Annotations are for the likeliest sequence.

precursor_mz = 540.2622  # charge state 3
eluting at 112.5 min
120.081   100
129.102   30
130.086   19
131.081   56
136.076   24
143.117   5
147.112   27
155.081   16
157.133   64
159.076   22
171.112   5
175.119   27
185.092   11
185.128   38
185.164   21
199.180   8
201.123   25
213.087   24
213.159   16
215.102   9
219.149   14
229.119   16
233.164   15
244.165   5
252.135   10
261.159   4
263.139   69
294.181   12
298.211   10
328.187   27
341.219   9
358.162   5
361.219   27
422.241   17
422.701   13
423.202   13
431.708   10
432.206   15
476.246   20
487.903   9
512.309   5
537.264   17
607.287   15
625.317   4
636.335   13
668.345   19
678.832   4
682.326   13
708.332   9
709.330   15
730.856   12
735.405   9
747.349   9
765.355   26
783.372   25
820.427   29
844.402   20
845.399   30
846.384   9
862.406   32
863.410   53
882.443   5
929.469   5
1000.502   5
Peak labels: nothing assigned
Likeliest peptide: no reliable match

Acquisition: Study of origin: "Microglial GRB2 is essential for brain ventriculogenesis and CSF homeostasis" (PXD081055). The material is from Mus musculus. Recorded for this sample: material: whole brain; genotype: microglia-specific Grb2 knockout (Cx3cr1-Cre Grb2 fl/fl); health: hydrocephalus. Protein digestion was performed with trypsin. Mass spectrometer: Q Exactive Plus. Fragmentation method: HCD.